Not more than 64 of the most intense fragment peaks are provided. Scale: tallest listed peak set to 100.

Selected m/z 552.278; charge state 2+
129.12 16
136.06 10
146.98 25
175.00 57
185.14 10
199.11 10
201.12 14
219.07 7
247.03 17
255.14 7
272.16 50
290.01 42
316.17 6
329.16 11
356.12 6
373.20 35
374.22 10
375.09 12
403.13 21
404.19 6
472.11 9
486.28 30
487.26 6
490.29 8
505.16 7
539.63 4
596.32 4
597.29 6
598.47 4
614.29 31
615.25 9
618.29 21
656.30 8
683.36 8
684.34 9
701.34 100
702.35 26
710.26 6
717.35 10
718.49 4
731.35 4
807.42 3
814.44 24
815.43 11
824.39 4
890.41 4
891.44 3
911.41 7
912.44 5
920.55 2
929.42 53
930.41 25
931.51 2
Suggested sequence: [+43.0058]-MDLSQLTPR
Confidence: 0.90
Molecular formula: C45H78N14O16S
Theoretical neutral mass: 1102.5441 Da
Explained intensity: 79%
Bonds covered: 7 of 8
Neutral mass: 1102.541 Da
Residues whose order the peaks leave open: P8-R9
Peak annotations: y2 at 272.16, y3 at 373.20, y4 at 486.28, y5 at 614.29, y6 at 701.34, y7 at 814.44, y8 at 929.42, b2 at 290.01, b3 at 403.13, b4 at 490.29, b5 at 618.29, b6 at 731.35, y2-NH3 at 255.14, y3-NH3 at 356.12, y5-H2O at 596.32, y5-NH3 at 597.29, y6-H2O at 683.36, y6-NH3 at 684.34, b4-H2O at 472.11, a1 at 146.98, a3 at 375.09, b1 or y1 at 175.00, y3 isotope at 374.22, b3 isotope at 404.19, y4 isotope at 487.26, y5 isotope at 615.25, y6 isotope at 702.35, y7 isotope at 815.43, y8 isotope at 930.41

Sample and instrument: The digest was prepared with trypsin. The instrument in this experiment was Orbitrap Fusion; ions were fragmented by HCD. Expect fragment mass errors of up to 0.5 m/z.